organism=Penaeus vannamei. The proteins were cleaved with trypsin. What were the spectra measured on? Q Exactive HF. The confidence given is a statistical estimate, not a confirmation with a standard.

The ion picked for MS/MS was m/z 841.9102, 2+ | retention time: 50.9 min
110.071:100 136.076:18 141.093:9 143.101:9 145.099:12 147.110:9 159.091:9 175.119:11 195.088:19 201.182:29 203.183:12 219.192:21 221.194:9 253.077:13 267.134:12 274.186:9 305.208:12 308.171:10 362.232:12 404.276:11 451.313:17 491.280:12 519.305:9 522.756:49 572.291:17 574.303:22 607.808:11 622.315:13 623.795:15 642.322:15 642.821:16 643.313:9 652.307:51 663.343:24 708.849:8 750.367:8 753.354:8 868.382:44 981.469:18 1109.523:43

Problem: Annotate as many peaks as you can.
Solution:
267.134	y2 +TF
574.303	y5 +HGL
362.232	b1 +[iTRAQ8plex]-G
491.280	b2 +E
622.315	b3 +M
753.354	b4 +M
868.382	b5 +D
981.469	b6 +L
1109.523	b7 +Q
623.795	b8^2 +H
652.307	b9^2 +G
708.849	b10^2 +L
750.367	b11-H2O^2
195.088	int HG
308.171	int HGL
110.071	imm H

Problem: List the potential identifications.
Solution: [iTRAQ8plex]-GEMMDLQHGLTF (prob. 99%)

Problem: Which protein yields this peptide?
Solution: L-lactate dehydrogenase (I1SSL3), residues 60 to 71 (shared; other genes: 2).